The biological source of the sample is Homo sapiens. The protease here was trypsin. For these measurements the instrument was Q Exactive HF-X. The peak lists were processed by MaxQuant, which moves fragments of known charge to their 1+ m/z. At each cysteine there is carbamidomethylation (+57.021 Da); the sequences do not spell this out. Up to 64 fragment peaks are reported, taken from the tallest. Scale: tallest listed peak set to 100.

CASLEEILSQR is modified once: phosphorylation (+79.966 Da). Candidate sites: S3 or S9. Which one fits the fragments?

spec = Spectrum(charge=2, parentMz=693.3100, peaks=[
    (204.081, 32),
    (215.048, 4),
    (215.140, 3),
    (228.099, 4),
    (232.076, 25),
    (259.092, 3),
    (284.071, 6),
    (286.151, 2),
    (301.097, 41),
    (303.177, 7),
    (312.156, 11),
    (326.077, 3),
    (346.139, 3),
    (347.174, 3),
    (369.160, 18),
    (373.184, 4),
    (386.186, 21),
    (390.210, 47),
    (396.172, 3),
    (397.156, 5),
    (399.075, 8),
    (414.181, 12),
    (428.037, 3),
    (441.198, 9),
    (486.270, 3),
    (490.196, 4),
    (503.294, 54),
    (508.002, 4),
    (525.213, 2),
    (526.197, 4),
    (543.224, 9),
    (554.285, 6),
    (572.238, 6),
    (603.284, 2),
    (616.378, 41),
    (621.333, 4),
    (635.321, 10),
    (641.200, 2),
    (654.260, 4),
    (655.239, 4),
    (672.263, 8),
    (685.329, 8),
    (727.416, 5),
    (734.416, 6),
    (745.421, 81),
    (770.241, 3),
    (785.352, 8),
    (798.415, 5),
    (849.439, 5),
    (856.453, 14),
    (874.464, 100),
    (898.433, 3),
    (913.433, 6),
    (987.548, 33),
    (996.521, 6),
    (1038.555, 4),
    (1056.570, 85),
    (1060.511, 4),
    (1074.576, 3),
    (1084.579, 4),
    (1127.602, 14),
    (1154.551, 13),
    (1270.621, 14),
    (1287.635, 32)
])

Site: S3. Peptide: CAS(+79.97)LEEILSQR. For y4 at 503.294, y6 at 745.421 and y7 at 874.464, S3 gives a match and placement on S9 gives none.

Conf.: almost certain
Fragment assignments: 303.177 y2; 390.210 y3; 503.294 y4; 616.378 y5; 745.421 y6; 874.464 y7; 987.548 y8; 1154.551 y9; 232.076 b2; 399.075 b3; 641.200 b5; 770.241 b6; 286.151 y2-NH3; 373.184 y3-NH3; 486.270 y4-NH3; 727.416 y6-H2O; 856.453 y7-H2O; 1056.570 y9-H3PO4; 1127.602 y10-H3PO4; 301.097 b3-H3PO4; 414.181 b4-H3PO4; 543.224 b5-H3PO4; 672.263 b6-H3PO4; 785.352 b7-H3PO4; 898.433 b8-H3PO4; 204.081 a2; 259.092 internal EE